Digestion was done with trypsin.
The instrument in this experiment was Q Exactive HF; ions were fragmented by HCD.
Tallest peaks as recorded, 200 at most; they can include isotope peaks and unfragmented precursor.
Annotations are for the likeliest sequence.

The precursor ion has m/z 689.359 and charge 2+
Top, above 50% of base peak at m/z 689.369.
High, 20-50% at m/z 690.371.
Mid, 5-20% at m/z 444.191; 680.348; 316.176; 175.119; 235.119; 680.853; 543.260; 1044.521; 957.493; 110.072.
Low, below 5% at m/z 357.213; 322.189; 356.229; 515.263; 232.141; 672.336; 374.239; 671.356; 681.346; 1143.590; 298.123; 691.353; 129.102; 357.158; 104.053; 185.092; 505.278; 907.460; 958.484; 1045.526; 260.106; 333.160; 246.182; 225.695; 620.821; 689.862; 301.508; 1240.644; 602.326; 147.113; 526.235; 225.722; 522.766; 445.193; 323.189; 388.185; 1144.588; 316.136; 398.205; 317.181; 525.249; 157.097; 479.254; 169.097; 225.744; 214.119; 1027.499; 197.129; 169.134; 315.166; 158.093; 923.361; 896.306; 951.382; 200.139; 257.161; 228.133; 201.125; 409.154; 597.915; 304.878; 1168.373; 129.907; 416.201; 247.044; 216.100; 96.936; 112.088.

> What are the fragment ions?
175.119 = y1; 232.141 = y2; 957.493 = y8; 479.254 = y8++; 1044.521 = y9; 522.766 = y9++; 1143.590 = y10; 1240.644 = y11; 620.821 = y11++; 235.119 = b2; 158.093 = y1-NH3; 1027.499 = y9-NH3; 316.176 = b3-H2O; 680.348 = prec-H2O++; 315.166 = internal-KEG; 110.072 = immonium H; 112.088 = immonium R-NH3; 317.181 = b3-H2O isotope; 680.853 = prec-H2O++ isotope; 1045.526 = y9 isotope; 1144.588 = y10 isotope

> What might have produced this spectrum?
HPVSPWGQKEGR (confident, 99%)

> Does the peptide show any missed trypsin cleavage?
n = 1; after K9.